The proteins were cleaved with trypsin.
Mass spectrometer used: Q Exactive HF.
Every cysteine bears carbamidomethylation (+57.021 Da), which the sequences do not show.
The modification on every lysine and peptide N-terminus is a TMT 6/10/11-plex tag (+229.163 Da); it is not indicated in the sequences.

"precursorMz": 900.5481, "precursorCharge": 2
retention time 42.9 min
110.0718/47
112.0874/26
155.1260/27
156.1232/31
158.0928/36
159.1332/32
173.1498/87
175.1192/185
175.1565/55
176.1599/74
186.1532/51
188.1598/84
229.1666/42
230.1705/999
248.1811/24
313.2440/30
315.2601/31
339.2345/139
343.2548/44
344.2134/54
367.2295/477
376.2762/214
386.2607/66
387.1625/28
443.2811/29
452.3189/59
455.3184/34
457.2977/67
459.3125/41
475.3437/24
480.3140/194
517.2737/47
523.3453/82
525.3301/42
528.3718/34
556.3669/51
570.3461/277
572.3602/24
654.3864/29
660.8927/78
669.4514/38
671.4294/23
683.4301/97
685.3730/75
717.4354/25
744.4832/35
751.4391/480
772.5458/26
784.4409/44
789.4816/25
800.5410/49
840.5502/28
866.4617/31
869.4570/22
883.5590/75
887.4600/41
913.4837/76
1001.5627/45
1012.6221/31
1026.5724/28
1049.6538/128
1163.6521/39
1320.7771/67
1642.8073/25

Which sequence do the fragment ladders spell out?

The neutral mass is 1799.082 Da for the 2+ precursor at m/z 900.5481.

The y-ion series, read from the C-terminus, with a start of 19.018 (water plus a proton):
y1 376.2762: +357.2584 = K(+229.16)
y2 523.3453: +147.0691 = F
y3 654.3864: +131.0411 = M
y4 751.4391: +97.0527 = P
y5 866.4617: +115.0226 = D
y7 1320.7771: +454.3154 = a gap that could be K(+229.16) + P
Final y -> MH+: 479.31 = a gap that could be H + L/I, after taking off the terminal +229.16

Starting from a proton (1.007), the b series reads from the N-terminus:
b1 367.2295: +366.2222 = H with the terminal +229.16
b2 480.3140: +113.0845 = L/I
b 1049.6538: +569.3398 = a stretch of undetermined residues

The steps fix HL{454.3154}DPMFK, where a mass stands for residues that they leave open. Each L may be isoleucine.

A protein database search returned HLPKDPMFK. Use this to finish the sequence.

454.3154: PK(tmt), 454.311 by calculation
Whole peptide: calculated 1799.074 Da, measured 1799.082.

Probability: 0.99
Annotation:
imm H	110.0718
cleaved tag	230.1705
a(1)+	339.2345
b(1)+	367.2295
y(1)+	376.2762
a(2)+	452.3189
b(2)+	480.3140
y(2)+	523.3453
b(5)++	525.3301
PKD internal	570.3461
y(3)+	654.3864
y(7)++	660.8927
LPKD internal	683.4301
y(8)++	717.4354
y(4)+	751.4391
y(5)+	866.4617
b(5)+	1049.6538
y(7)+	1320.7771